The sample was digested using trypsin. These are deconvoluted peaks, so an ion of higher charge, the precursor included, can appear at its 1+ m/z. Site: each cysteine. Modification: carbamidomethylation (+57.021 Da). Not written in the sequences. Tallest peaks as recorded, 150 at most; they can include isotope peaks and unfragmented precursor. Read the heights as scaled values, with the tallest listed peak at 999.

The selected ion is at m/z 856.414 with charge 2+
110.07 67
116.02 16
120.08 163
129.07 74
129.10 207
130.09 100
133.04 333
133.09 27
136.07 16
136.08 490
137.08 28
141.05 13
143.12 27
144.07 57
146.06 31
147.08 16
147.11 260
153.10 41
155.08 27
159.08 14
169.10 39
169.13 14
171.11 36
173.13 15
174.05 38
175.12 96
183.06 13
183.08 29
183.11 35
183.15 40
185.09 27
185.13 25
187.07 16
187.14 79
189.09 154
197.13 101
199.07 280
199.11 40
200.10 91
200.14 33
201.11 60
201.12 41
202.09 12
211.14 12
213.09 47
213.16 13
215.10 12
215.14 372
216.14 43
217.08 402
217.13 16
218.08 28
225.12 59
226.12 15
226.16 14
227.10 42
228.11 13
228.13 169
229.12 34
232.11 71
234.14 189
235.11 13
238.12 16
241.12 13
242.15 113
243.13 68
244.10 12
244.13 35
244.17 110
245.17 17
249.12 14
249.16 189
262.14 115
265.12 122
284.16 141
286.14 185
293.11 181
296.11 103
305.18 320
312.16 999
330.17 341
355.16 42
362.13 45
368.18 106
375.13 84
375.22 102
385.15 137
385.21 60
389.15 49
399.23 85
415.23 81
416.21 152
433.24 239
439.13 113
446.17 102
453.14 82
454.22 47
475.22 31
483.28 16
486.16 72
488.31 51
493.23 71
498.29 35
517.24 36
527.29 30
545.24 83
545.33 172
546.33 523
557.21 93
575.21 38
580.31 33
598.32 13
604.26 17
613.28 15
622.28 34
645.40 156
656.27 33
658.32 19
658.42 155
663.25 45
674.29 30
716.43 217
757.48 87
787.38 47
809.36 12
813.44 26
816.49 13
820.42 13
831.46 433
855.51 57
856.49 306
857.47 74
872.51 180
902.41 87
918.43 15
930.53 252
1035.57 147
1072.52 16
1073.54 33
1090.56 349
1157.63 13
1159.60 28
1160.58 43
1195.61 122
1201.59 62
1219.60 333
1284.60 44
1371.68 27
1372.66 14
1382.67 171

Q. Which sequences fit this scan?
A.
- DTLYECVN[Deamidated]AVLQASK | 99%

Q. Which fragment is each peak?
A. y1-H2O (129.10) | y1-NH3 (130.09) | Imm-C(cam) (133.04) | Imm-Y (136.08) | Imm-Y isotope (137.08) | internal-AV-CO (143.12) | y1 (147.11) | internal-AS (159.08) | internal-AV (171.11) | internal-N[Deamidated]A (187.07) | internal-TL-CO (187.14) | a2 (189.09) | internal-TL-H2O (197.13) | b2-H2O (199.07) | internal-QA (200.10) | internal-VL (213.16) | internal-VN[Deamidated] (215.10) | internal-TL (215.14) | b2 (217.08) | b2 isotope (218.08) | y2 (234.14) | internal-LQ (242.15) | internal-YE-CO (265.12) | internal-VN[Deamidated]A (286.14) | internal-YE (293.11) | y3 (305.18) | b3-H2O (312.16) | b3 (330.17) | internal-CVN[Deamidated] (375.13) | internal-VN[Deamidated]AV (385.21) | internal-ECV (389.15) | internal-N[Deamidated]AVL (399.23) | y4-H2O (415.23) | y4-NH3 (416.21) | y4 (433.24) | internal-CVN[Deamidated]A (446.17) | internal-YEC (453.14) | b4-H2O (475.22) | b4 (493.23) | y5 (546.33) | b5-H2O (604.26) | b5 (622.28) | y6 (645.40) | y7 (716.43) | y8-H2O (813.44) | y8 (831.46) | y9 (930.53) | y10 (1090.56) | y11-H2O (1201.59) | y11 (1219.60) | y12 (1382.67)

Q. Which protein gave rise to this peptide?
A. Large ribosomal subunit protein uL1 (RpL10A, Q963B6, Spodoptera frugiperda), residues 8 to 22; it is shared, with other genes numbering 2.

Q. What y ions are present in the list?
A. y1, y2, y3, y4, y5, y6, y7, y8, y9, y10, y11 and y12.

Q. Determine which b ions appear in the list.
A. b2, b3, b4 and b5.

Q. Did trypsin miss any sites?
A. No, none.